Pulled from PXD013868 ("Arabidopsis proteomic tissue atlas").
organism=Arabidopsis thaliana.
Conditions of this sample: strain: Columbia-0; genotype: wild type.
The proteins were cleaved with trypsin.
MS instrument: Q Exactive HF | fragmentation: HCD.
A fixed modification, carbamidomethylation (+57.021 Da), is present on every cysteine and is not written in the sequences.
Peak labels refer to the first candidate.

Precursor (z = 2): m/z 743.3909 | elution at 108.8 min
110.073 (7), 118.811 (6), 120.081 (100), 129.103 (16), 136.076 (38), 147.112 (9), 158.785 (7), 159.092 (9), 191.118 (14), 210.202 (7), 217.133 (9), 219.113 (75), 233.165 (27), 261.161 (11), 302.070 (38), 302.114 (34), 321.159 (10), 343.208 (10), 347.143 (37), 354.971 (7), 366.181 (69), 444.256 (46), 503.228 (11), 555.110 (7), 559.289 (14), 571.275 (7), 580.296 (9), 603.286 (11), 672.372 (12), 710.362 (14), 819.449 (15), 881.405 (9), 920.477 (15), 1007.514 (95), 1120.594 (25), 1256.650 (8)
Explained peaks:
343.21  y3 +PAR
444.26  y4 +T
559.29  y5 +D
672.37  y6 +L
819.45  y7 +F
920.48  y8 +T
1007.51  y9 +S
1120.59  y10 +I
219.11  b2 +FA
366.18  b3 +F
191.12  a2
233.17  internal FI-CO
261.16  internal FI
120.08  F immonium
Peptide call: FAFISTFLDTPAR, very strong, 99%
Modified residues: none | Calculated monoisotopic mass: 1484.7664 Da | Error: +0.6 ppm | Share of listed intensity explained: 63% | Bond coverage: 9 of 12 | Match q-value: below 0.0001 | Neutral mass: 1484.767 Da | Residues the ladder does not order: F1-A2, P11-R13